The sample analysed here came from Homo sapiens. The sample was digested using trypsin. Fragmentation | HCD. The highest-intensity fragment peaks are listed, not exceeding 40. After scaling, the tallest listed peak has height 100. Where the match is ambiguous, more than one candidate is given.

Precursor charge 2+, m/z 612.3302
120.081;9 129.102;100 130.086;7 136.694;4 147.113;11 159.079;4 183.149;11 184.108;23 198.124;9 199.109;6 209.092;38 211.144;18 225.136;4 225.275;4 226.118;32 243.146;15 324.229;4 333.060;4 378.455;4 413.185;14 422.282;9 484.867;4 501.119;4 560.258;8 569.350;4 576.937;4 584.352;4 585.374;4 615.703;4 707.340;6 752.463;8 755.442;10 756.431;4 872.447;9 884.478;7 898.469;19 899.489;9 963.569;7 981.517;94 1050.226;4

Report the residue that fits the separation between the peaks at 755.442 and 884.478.
The peaks are 129.036 apart, matching glutamate (E) with residue mass 129.043.

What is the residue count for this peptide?
A total of 9 residues.

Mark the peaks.
147.11 -> y1 +K; 422.28 -> y3 +FK; 569.35 -> y4 +F; 755.44 -> y5 +W; 884.48 -> y6 +E; 981.52 -> y7 +P; 243.15 -> b2 +NK; 129.10 -> y1-H2O; 130.09 -> y1-NH3; 225.14 -> b2-H2O; 226.12 -> b2-NH3; 413.19 -> int(PEW); 560.26 -> int(PEWF); 120.08 -> F immonium

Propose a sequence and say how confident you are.
NKPEWFFKK
Confidence: secure, 99%
Runners-up: none

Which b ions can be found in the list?
b2.

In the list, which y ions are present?
y1, y3, y4, y5, y6 and y7.

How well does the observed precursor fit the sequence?
Calc. m/z 612.3322, error -3.3 ppm.

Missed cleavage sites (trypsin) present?
1, C-terminal to K8.